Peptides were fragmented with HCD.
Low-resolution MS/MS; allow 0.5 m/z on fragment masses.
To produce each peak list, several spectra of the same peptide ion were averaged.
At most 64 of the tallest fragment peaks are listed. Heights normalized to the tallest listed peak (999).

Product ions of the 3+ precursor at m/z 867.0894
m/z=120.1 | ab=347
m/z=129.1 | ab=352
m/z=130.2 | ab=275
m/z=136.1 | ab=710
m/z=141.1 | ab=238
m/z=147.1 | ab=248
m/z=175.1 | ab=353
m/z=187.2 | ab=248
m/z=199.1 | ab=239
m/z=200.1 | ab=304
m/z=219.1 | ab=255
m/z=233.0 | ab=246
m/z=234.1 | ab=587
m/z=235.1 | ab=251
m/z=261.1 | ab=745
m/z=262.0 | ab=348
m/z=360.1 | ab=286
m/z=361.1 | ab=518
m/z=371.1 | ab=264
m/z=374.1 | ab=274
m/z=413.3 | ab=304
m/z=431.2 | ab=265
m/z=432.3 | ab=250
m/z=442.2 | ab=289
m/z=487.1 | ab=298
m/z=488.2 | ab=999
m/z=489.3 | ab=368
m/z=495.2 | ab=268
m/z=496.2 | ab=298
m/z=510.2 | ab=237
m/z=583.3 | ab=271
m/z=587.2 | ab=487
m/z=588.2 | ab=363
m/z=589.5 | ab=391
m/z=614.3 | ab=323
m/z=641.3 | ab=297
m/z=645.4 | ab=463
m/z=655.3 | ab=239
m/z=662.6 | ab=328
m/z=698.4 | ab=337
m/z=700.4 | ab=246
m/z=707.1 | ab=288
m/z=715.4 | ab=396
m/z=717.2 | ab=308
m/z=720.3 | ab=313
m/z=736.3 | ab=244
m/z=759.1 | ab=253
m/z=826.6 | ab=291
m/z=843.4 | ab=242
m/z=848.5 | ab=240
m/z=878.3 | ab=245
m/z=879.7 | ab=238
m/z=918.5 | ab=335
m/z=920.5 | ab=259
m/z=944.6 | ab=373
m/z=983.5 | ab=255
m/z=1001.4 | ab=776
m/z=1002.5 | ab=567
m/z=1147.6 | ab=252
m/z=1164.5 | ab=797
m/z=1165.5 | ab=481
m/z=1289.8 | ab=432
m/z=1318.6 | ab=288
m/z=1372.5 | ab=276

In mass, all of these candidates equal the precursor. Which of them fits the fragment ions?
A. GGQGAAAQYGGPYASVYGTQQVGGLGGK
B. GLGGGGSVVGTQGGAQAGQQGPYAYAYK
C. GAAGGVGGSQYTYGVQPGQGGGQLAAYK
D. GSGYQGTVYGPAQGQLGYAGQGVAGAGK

A.

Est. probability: 0.99
Fragment assignments:
129.1 → y1-H2O
136.1 → Imm-Y
147.1 → y1
261.1 → y3
371.1 → b5
374.1 → y4
431.2 → y5
442.2 → b6
488.2 → y6
489.3 → y6 isotope
495.2 → b7-H2O
496.2 → b7-NH3
583.3 → y12++
587.2 → y7
641.3 → b8
715.4 → y8
843.4 → y9 or b10-H2O
918.5 → b11
944.6 → y10
983.5 → y11-H2O
1001.4 → y11
1002.5 → y11 isotope
1147.6 → y12-NH3
1164.5 → y12
1165.5 → y12 isotope
1318.6 → b15-H2O